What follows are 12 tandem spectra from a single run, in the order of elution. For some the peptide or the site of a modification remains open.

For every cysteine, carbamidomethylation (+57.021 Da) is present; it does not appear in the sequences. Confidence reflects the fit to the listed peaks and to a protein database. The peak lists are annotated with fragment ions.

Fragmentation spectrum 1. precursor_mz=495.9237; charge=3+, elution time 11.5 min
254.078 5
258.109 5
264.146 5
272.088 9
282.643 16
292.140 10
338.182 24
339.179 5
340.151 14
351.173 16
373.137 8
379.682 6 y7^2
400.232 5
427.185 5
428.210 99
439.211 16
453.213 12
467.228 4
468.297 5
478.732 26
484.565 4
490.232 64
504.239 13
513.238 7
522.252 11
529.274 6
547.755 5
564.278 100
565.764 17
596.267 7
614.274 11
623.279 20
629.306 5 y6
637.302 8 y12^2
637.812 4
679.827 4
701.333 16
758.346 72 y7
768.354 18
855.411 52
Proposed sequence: VLGHAHLEGPDGQR
Posterior probability: 60%
Likely co-fragmented peptide: QLDSSTPGHPEYR (3+, m/z 496.23): 338.182 (y2); 467.228 (y3); 564.278 (y4); 701.333 (y5); 855.411 (y7)

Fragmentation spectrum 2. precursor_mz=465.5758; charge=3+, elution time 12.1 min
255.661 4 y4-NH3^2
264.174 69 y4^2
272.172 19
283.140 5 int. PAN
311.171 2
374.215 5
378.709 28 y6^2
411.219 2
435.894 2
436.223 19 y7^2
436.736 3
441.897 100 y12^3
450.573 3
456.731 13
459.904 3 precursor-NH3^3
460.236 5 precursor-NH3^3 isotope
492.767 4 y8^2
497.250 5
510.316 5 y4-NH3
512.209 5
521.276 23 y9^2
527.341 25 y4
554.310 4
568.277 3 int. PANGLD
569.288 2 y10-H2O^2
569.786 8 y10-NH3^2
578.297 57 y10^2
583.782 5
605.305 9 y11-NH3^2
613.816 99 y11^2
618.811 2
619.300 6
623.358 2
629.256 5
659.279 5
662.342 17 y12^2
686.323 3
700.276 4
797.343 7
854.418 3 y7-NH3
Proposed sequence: APANGLDNDPVRR
Posterior probability: 99%
Modified residues: none
Calculated monoisotopic mass: 1393.7062 Da
Order not shown by the fragments: N8-D9, P10-R13

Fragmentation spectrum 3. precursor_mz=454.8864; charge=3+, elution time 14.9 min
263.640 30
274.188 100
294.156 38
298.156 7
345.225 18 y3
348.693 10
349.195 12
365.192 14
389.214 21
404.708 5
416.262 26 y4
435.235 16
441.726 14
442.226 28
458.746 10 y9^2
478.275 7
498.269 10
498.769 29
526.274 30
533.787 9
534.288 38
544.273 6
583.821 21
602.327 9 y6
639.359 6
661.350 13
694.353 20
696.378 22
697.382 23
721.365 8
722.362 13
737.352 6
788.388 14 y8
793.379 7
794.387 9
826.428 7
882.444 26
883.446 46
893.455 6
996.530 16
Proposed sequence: EMWKGEGEAVAR
Posterior probability: 90%
Modified residues: none
Calculated monoisotopic mass: 1361.6398 Da
Order not shown by the fragments: E1-W3, G5-E6, G7-E8, V10-R12
Likely co-fragmented peptide: GHVALGEGLHDVR (3+, m/z 453.91): 274.188 (y2); 294.156 (b3); 365.192 (b4); 389.214 (y3); 478.275 (b5); 526.274 (y4); 639.359 (y5); 696.378 (y6); 721.365 (b8); 882.444 (y8)

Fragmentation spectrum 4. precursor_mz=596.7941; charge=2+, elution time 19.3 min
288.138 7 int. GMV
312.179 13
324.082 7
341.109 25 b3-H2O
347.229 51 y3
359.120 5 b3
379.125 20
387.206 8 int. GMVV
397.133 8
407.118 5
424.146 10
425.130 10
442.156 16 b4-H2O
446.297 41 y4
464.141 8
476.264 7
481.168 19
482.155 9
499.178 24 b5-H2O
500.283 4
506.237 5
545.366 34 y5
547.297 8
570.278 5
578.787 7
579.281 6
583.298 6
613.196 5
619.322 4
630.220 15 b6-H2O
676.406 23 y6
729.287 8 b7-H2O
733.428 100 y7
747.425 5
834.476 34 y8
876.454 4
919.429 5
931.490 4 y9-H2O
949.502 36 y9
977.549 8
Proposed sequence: ENDTGMVVLSK
Posterior probability: 90%
Modified residues: none
Calculated monoisotopic mass: 1191.5805 Da
Order not shown by the fragments: E1-N2, L9-K11
Likely co-fragmented peptide: GREYIDGQLDAGKPVVVGVDHR (4+, m/z 595.81): 312.179 (y2); 506.237 (b4); 583.298 (y5); 619.322 (b5); 919.429 (b8); 977.549 (y9)

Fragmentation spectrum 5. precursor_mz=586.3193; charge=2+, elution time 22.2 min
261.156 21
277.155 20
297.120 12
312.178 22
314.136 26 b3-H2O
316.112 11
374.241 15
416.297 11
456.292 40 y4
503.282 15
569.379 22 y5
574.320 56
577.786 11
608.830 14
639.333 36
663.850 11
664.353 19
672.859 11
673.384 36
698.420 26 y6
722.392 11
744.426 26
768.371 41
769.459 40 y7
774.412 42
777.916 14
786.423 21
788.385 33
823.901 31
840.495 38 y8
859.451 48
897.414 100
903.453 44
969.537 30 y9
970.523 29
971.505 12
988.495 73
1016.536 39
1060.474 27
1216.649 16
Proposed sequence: TTEAAELPALR
Posterior probability: 99%
Modified residues: none
Calculated monoisotopic mass: 1170.6245 Da
Order not shown by the fragments: P8-R11
Likely co-fragmented peptide: LYEEGLMYR (2+, m/z 587.29): 277.155 (b2); 639.333 (y5); 768.371 (y6); 897.414 (y7); 1060.474 (y8)

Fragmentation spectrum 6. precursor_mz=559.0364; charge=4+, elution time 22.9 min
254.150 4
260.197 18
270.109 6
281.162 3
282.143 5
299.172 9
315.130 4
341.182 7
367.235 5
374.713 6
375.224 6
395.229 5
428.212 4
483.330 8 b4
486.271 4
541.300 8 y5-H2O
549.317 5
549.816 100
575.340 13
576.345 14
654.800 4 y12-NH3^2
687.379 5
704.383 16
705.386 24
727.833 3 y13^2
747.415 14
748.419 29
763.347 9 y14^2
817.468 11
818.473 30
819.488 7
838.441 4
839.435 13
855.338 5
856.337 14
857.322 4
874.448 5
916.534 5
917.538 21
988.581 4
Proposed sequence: KLQLPQAEQDAHDAEAELAR
Posterior probability: 60%
Likely co-fragmented peptide: QAVLETVDLK (2+, m/z 558.32): 260.197 (y2); 299.172 (b3); 375.224 (y3); 575.340 (y5); 704.383 (y6); 817.468 (y7); 916.534 (y8)

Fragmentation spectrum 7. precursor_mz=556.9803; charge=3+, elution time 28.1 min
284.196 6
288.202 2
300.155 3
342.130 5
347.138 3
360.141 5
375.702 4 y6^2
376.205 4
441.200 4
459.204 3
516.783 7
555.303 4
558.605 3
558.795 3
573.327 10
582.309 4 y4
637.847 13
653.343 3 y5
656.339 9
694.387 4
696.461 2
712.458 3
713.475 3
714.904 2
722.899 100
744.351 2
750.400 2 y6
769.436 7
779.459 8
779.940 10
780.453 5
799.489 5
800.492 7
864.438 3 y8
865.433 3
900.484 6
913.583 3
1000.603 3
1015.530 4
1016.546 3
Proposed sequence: VLGHLVSVGGPAYLMR
Posterior probability: 90%
Modified residues: none
Calculated monoisotopic mass: 1667.9181 Da
Order not shown by the fragments: V1-V8, Y13-R16

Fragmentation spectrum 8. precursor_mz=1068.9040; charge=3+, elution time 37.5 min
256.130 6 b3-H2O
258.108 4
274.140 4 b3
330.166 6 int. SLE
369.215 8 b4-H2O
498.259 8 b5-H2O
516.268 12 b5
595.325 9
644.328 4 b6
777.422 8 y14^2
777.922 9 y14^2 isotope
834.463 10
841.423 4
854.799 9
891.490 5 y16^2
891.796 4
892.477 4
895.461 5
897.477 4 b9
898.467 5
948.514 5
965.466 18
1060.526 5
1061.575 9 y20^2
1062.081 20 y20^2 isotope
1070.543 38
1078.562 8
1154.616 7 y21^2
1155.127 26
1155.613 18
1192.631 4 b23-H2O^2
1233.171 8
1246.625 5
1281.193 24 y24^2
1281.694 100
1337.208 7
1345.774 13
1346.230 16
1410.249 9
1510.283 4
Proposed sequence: SVSLEQPGVWGGLIDLPPTRSPDEVTSVLR
Posterior probability: 60%

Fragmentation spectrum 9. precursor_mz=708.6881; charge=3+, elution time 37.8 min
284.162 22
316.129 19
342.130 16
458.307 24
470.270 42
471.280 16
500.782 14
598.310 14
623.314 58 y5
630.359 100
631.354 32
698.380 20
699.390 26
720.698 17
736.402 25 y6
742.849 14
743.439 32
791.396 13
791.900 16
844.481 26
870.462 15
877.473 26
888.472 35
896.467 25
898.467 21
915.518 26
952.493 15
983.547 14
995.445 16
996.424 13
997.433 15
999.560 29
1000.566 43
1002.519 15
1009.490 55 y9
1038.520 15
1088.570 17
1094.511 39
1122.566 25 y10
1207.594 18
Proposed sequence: GVEPEDLYVLGSELGYEVR
Posterior probability: 60%

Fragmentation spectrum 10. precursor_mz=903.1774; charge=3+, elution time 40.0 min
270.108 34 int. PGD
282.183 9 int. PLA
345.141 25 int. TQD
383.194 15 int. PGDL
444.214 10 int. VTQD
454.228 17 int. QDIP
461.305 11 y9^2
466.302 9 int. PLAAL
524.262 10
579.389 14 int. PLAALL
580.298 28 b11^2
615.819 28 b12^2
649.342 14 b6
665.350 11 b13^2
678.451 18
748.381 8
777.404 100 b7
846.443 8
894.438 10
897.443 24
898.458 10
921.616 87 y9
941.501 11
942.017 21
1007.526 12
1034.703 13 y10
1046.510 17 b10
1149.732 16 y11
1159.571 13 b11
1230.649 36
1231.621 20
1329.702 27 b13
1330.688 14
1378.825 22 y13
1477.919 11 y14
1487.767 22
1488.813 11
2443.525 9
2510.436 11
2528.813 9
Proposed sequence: HIAQQAQPGDLAVTQDIPLAALLVPK
Posterior probability: 90%
Modified residues: none
Calculated monoisotopic mass: 2706.5068 Da
Order not shown by the fragments: H1-A6, P8-D10, T14-Q15, P18-K26

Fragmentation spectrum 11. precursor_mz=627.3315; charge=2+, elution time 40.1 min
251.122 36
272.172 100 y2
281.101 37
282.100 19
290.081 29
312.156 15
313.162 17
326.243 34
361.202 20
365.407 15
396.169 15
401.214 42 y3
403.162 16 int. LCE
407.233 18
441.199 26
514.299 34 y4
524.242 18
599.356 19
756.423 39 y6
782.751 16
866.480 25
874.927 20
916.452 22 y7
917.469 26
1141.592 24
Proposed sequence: (pyro)-QILCEILEPR
Posterior probability: 99%
Modified residues: cyclisation to pyroglutamate on the N-terminus
Calculated monoisotopic mass: 1252.6486 Da
Order not shown by the fragments: Q1-L3, E5-I6, P9-R10

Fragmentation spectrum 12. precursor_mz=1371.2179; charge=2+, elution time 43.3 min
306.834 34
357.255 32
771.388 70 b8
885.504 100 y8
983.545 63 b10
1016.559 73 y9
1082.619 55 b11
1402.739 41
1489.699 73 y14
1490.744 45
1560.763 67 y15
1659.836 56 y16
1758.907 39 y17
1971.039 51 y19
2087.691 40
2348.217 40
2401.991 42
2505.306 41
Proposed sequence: GADVTDIVVLVVASDDGVMPQTVEAIK
Posterior probability: 90%
Modified residues: none
Calculated monoisotopic mass: 2740.4205 Da
Order not shown by the fragments: G1-V8, V9-L10, S14-V18, P20-K27

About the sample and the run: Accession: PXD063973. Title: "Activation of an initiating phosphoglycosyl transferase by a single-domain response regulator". Origin (species): Myxococcus xanthus DK 1622. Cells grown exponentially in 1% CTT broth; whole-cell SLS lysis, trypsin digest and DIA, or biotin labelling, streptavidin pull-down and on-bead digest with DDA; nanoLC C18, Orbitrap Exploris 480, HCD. Recorded for this sample: strain: DK1622 background; material: cells. Digestion of the proteins employed trypsin. Spectra from Orbitrap Exploris 480, fragmentation method HCD.